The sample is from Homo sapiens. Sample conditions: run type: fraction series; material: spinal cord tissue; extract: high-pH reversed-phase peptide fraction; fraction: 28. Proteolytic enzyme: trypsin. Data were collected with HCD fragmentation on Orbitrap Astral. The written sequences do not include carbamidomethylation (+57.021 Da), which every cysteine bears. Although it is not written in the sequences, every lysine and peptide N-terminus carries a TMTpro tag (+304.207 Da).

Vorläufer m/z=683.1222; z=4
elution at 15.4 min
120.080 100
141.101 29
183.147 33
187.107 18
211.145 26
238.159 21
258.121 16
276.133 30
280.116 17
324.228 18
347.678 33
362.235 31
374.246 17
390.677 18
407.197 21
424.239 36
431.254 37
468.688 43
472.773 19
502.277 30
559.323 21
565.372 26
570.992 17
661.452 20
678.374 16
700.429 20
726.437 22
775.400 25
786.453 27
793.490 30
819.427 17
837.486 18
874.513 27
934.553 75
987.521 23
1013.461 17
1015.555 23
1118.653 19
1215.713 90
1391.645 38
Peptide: GSQECFQFILPALPHAIDLLR
Confidence: 0.90
Modified residues: only the fixed ones
Formula: C119[13C]7H198N30[15N]2O33S
Calculated mass: 2728.4695 Da
Error: -3.6 ppm
Explained intensity: 40%
Bonds covered: 7 of 20
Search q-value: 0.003
From protein: Gephyrin (GPHN, Q9NQX3)
Location: 150-170
Neutral mass: 2728.460 Da
Matched peaks:
700.43,y6
837.49,y7
934.55,y8
1118.65,y10
1215.71,y11
362.24,b1
1013.46,b6
786.45,y14-NH3 2+
431.25,b2-H2O
559.32,b3-H2O
324.23,int. ILP
120.08,immonium F